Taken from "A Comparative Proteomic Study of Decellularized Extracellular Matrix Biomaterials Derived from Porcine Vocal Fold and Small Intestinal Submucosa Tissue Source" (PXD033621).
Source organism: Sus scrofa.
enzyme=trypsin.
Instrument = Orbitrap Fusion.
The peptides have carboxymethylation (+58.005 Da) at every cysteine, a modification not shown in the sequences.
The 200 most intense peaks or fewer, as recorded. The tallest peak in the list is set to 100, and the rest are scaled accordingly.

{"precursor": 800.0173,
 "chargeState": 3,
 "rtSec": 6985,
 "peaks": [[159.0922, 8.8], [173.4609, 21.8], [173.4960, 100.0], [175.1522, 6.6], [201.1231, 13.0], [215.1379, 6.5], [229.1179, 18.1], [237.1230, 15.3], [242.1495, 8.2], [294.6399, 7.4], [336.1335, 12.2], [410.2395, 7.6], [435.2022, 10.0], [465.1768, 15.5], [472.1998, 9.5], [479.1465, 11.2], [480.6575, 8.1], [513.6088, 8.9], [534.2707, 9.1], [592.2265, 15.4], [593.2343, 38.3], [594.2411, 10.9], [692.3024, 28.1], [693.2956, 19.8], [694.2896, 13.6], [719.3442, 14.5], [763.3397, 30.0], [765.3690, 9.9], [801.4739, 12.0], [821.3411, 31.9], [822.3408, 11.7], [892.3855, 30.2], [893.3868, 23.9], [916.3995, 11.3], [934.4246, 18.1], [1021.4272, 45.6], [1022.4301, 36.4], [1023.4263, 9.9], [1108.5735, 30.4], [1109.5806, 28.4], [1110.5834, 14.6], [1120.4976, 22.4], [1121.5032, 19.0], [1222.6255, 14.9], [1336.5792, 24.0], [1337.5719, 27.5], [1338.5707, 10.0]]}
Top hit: M[Oxidation]ESDLTQLQSEVEEAVQECR (very strong, 99%)
Theoretical neutral mass: 2397.0312 Da | Intensity explained: 59% | Cleavages seen: 13 of 19 | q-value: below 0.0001 | Neutral mass: 2397.030 Da
Peak identities:
201.1231  internal DL-CO
215.1379  internal LT
229.1179  internal DL
242.1495  internal QL
336.1335  y(2)
465.1768  y(3)
479.1465  b(4)
592.2265  b(5)
593.2343  y(4)
594.2411  y(4) isotope
692.3024  y(5)
763.3397  y(6)
821.3411  b(7)
822.3408  b(7) isotope
892.3855  y(7)
893.3868  y(7) isotope
916.3995  b(8)-H2O
934.4246  b(8)
1021.4272  y(8)
1022.4301  y(8) isotope
1023.4263  y(8) 2nd isotope
1120.4976  y(9)
1121.5032  y(9) isotope
1336.5792  y(11)
1337.5719  y(11) isotope
1338.5707  y(11) 2nd isotope